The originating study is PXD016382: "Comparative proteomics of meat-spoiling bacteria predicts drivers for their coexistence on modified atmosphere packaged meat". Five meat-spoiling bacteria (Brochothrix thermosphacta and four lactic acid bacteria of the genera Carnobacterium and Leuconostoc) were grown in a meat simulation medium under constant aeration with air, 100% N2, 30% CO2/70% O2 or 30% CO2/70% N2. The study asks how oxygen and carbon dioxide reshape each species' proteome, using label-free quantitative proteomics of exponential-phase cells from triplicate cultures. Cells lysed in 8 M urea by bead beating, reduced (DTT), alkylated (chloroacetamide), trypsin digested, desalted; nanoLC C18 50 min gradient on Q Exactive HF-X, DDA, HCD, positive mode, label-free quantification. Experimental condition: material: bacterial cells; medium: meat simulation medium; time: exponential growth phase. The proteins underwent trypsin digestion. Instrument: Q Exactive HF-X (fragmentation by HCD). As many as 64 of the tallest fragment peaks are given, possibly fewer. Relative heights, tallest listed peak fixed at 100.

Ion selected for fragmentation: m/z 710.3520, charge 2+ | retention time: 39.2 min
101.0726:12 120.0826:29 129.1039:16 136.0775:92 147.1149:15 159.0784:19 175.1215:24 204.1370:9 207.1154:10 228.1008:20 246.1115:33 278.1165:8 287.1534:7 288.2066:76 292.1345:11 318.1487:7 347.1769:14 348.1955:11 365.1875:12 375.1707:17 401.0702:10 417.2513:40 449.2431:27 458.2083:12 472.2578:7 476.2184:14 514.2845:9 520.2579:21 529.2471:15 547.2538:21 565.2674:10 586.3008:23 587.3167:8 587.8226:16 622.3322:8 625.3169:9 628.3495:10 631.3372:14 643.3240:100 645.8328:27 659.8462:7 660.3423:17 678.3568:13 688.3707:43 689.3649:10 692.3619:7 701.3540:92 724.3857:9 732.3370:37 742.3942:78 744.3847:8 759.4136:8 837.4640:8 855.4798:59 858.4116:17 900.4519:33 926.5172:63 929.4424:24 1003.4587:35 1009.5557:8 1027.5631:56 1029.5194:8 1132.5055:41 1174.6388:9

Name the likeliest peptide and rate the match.
1) ESFRPDVGDEIR - very likely

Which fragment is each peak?
* 175.1215 = y1+
* 288.2066 = y2+
* 417.2513 = y3+
* 688.3707 = y6+
* 900.4519 = y8+
* 645.8328 = y11++
* 520.2579 = b4+
* 732.3370 = b6+
* 1003.4587 = b9+
* 1132.5055 = b10+
* 701.3540 = prec-H2O++
* 120.0826 = imm(F)

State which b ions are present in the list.
b4, b6, b9 and b10.

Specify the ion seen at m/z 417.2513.
The peak at m/z 417.2513 comes from y3+, that is, the last 3 residues (EIR), charge 1+.